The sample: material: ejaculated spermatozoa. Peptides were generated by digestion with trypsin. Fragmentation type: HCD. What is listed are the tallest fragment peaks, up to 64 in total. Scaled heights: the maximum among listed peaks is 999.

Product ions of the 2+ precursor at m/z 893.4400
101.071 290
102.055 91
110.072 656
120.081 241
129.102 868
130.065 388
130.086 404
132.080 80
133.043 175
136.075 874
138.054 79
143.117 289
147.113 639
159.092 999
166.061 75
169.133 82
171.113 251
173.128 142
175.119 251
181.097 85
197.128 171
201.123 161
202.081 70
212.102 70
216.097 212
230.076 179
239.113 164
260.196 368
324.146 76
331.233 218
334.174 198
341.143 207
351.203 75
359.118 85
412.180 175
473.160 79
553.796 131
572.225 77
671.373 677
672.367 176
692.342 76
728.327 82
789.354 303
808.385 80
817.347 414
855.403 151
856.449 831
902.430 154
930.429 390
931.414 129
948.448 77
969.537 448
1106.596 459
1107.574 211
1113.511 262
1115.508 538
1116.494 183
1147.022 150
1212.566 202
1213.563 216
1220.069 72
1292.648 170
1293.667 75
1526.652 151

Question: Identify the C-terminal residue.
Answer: K = lysine.

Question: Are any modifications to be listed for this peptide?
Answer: Yes, as follows: carbamidomethylation on C4.

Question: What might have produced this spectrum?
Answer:
1) GIYC(cam)WHIGQPNEALK [almost certain]

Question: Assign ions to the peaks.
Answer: 101.071 imm Q, 102.055 imm E, 110.072 imm H, 129.102 y1-H2O, 130.086 y1-NH3, 133.043 imm C(cam), 136.075 imm Y, 143.117 a2, 147.113 y1, 159.092 imm W, 171.113 b2, 212.102 int PN, 260.196 y2, 324.146 int WH, 331.233 y3, 334.174 b3, 341.143 int PNE, 412.180 int PNEA, 553.796 y10^2, 671.373 y6, 728.327 b12^2, 789.354 a6, 808.385 y13^2, 817.347 b6, 856.449 y8, 902.430 a7, 930.429 b7, 969.537 y9, 1106.596 y10, 1115.508 b9, 1212.566 b10, 1213.563 b10 iso1

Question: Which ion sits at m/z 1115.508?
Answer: m/z: 1115.508 | Ion: b9 | Description: the first 9 residues (GIYCWHIGQ), charge 1+

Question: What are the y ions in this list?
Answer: y1, y2, y3, y6, y8, y9, y10 and y13.

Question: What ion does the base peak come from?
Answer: The ion at m/z 159.092 is imm W, corresponding to the immonium ion of tryptophan.